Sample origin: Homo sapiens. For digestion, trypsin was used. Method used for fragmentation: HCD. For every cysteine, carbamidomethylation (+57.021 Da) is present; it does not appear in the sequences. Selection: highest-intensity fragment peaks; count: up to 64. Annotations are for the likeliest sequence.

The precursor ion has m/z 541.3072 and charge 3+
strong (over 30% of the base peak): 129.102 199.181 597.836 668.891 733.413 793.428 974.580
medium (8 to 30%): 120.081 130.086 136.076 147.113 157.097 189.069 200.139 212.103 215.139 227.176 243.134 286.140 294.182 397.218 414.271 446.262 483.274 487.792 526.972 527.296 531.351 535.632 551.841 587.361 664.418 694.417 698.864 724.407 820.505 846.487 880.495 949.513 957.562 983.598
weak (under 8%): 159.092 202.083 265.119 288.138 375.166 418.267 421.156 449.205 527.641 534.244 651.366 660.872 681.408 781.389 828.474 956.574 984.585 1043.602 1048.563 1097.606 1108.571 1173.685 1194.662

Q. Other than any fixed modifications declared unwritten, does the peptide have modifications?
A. Yes. Modification(s): carbamylation on the N-terminus.

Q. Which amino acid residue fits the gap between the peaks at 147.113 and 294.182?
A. Difference 147.069, in line with phenylalanine (F) (residue mass 147.068).

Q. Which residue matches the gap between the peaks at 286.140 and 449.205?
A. Between the peaks lies a gap of 163.065, matching tyrosine (Y), for which the residue mass is 163.063.

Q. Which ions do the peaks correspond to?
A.
y1	147.113
y2	294.182
y8	974.580
y8++	487.792
y9++	551.841
y10++	587.361
y11++	668.891
y11+++	446.262
y12++	733.413
b1	157.097
b2	286.140
b3	449.205
y1-NH3	130.086
y8-H2O	956.574
y12-H2O++	724.407
b9-H2O	1097.606
a1	129.102
p-NH3+++	535.632
internal-AK	200.139
internal-PTRLNV	681.408
imm. F	120.081
imm. Y	136.076

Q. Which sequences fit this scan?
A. [Carbamyl]-IEYAKPTRLNVFK (99%)